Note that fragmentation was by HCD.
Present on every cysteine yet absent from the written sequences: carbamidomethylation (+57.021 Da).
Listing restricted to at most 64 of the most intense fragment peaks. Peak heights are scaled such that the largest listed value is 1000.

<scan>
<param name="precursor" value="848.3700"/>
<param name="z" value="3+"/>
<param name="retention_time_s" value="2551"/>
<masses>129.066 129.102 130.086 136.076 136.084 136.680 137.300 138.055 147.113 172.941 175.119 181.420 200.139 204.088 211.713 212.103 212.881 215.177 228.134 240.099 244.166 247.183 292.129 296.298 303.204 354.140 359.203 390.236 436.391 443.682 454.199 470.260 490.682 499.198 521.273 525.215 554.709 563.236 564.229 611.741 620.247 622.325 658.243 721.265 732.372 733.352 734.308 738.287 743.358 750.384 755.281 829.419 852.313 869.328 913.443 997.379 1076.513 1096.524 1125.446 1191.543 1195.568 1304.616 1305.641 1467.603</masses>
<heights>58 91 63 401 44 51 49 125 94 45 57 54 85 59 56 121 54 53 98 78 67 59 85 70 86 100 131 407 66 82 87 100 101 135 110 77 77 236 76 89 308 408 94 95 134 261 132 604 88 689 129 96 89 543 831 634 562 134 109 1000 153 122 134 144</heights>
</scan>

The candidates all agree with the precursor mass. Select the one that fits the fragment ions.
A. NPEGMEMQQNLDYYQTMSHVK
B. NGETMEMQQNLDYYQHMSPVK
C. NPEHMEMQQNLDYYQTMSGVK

NPEHMEMQQNLDYYQTMSGVK, option C.

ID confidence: 0.99
Identified fragments: 1191.543 [y10], 913.443 [y8], 750.384 [y7], 997.379 [b8], 738.287 [b6], 1076.513 [y9], 869.328 [b7], 622.325 [y6], 390.236 [y4], 136.076 [Imm-Y], 620.247 [b10²⁺], 733.352 [y7-NH3], 563.236 [b9²⁺], 1467.603 [b12], 499.198 [b8²⁺], 732.372 [y7-H2O], 734.308 [b12²⁺], 755.281 [int PEHMEM], 1304.616 [y11], 212.103 [b2], 521.273 [y5], 1125.446 [b9], 490.682 [b8-NH3²⁺], 228.134 [int NL], 721.265 [b6-NH3], 147.113 [y1], 129.102 [y1-H2O], 611.741 [b10-NH3²⁺], 852.313 [b7-NH3], 303.204 [y3], 292.129 [int YQ], 200.139 [int NL-CO], 554.709 [b9-NH3²⁺], 130.086 [y1-NH3]